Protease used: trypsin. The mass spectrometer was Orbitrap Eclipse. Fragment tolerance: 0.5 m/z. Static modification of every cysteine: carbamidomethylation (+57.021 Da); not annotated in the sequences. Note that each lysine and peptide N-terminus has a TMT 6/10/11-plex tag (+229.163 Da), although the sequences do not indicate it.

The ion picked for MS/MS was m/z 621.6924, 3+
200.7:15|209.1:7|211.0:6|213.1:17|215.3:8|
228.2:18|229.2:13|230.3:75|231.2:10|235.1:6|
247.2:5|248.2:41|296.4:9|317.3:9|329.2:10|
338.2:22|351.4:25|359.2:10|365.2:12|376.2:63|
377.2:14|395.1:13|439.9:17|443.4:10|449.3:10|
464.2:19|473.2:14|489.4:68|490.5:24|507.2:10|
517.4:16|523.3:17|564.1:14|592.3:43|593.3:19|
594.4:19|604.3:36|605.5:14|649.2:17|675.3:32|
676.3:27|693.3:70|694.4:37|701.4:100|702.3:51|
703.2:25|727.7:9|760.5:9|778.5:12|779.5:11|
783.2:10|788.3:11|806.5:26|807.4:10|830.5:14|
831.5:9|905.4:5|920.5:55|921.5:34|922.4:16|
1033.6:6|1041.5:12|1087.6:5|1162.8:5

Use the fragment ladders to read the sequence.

Precursor m/z = 621.6924, charge = 3+, neutral mass = 1862.055 Da.

We read the y series from the C-terminus, starting from water plus a proton (19.018):
y1 376.2: +357.2 = K(+229.16)
y2 489.4: +113.2 = L/I
y3 604.3: +114.9 = D
y4 701.4: +97.1 = P
y5 830.5: +129.1 = E
Whole peptide (MH+) minus the last y ion: 1032.6 = an unread stretch

Series: b; read from: N-terminus; start: a proton (1.007):
b1 317.3: +316.3 = S with the terminal +229.16
b2 464.2: +146.9 = F
b3 592.3: +128.1 = Q
b4 693.3: +101.0 = T
b5 806.5: +113.2 = L/I
b6 920.5: +114.0 = N
b7 1033.6: +113.1 = L/I
b8 1162.8: +129.2 = E

For the matched peptide, SFQTINIEPDIK, the calculated mass is 1862.056 Da. The mass differences alone cannot distinguish L from I.

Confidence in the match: 99%
Fragment assignments: b1 = 317.3 | y4^2 = 351.4 | y1-NH3 = 359.2 | y1 = 376.2 | y1 M+1 = 377.2 | b2 = 464.2 | y2 = 489.4 | y2 M+1 = 490.5 | b7^2 = 517.4 | b3 = 592.3 | b3 M+1 = 593.3 | y3 = 604.3 | y3 M+1 = 605.5 | b4-H2O = 675.3 | b4 = 693.3 | b4 M+1 = 694.4 | y4 = 701.4 | y4 M+1 = 702.3 | b5 = 806.5 | b5 M+1 = 807.4 | y5 = 830.5 | y5 M+1 = 831.5 | b6 = 920.5 | b6 M+1 = 921.5 | b7 = 1033.6 | b8 = 1162.8